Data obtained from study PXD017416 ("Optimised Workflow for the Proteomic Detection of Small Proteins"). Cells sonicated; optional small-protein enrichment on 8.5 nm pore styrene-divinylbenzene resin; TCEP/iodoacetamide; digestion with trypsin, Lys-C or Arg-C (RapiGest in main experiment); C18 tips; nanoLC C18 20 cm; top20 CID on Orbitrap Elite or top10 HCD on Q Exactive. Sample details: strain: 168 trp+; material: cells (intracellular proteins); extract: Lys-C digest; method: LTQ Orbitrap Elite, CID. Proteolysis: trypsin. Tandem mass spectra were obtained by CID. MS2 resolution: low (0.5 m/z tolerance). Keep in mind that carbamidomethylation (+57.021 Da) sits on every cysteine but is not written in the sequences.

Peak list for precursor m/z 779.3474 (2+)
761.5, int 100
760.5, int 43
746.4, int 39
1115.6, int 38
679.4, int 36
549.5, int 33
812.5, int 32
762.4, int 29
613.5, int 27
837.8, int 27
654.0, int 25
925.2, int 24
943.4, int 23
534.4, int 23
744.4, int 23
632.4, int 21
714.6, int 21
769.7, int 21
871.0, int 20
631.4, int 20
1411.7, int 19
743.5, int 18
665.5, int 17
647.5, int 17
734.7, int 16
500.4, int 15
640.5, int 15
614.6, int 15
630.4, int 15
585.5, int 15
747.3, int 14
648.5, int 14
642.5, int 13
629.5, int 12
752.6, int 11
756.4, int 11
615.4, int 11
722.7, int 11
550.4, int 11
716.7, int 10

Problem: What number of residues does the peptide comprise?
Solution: 15 residues.

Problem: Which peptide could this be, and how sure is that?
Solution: AEIEGDMGDSHVGLQ - 99%

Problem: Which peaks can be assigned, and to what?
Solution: 640.5: y6; 812.5: y8; 943.4: y9; 1115.6: y11; 679.4: y13(2+); 500.4: b5; 746.4: b7; 1411.7: b14; 549.5: y11-H2O(2+); 747.3: b7+i

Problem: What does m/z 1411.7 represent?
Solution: m/z 1411.7 is b14: the first 14 residues (AEIEGDMGDSHVGL), charge 1+.

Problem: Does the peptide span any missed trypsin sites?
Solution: None.

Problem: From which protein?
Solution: Protein RecA (recA, P16971), residues 151 to 165.